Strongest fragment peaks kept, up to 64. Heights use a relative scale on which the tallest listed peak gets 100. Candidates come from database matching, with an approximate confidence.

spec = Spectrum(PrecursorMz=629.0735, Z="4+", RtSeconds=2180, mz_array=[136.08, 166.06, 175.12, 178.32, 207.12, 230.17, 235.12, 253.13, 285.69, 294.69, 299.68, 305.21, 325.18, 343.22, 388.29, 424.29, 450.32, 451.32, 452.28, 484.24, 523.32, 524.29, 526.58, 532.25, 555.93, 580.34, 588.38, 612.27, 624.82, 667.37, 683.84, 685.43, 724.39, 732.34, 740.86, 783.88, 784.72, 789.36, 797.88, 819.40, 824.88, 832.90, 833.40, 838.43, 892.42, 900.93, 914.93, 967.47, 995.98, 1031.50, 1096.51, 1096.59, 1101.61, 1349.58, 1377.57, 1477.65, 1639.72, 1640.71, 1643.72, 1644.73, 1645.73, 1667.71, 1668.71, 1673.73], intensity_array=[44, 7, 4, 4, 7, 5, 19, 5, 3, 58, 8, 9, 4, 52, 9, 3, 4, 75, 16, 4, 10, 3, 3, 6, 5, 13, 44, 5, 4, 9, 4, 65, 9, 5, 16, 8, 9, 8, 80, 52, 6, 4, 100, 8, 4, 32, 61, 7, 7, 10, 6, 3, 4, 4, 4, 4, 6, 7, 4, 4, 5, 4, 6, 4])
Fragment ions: 451.32 is y1 +K[TMTpro], 588.38 is y2 +H, 294.69 is y2^2, 685.43 is y3 +P, 343.22 is y3^2, 484.24 is y14^4, 995.98 is y15^2 +G, 1031.50 is y16^2 +A, 452.28 is b1 +[TMTpro]-F, 523.32 is b2 +A, 580.34 is b3 +G, 667.37 is b4 +S, 724.39 is b5 +G, 838.43 is b6 +N, 967.47 is b7 +E, 1096.51 is b8 +E, 683.84 is b10^2 +NR, 740.86 is b11^2 +N, 797.88 is b12^2 +N, 833.40 is b13^2 +A, 914.93 is b14^2 +Y, 732.34 is b11-NH3^2, 789.36 is b12-NH3^2, 824.88 is b13-NH3^2, 424.29 is a1, 624.82 is precursor-NH3^4, 207.12 is int(PH-CO), 235.12 is int(PH), 136.08 is Imm-Y, 305.21 is intact tag
Call: [TMTpro]-FAGSGNEENRNNAYPHK[TMTpro]
Confidence in the match: 99%
Matched intensity: 76% | Cleavages seen: 15 of 16 | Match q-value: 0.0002 | Source protein: NHL repeat-containing protein 2 (NHLRC2, Q8NBF2) | Residues: 390-406 | Species: Homo sapiens | Observed mass: 2512.265 Da | Order taken from the database: N9-R10

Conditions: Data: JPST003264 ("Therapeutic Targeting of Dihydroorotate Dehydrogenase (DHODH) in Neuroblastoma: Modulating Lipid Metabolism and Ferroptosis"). The material is from Homo sapiens. Experimental condition: strain: SK-N-BE(2)C; material: cells; medium: DMEM with 10% fetal bovine serum; mixed conditions: Regorafenib vs DMSO vehicle, DHODH shRNA knockdown vs LacZ control; fraction: fraction 7. The digestion used trypsin. Instrument: Orbitrap Fusion Lumos (fragmentation by HCD).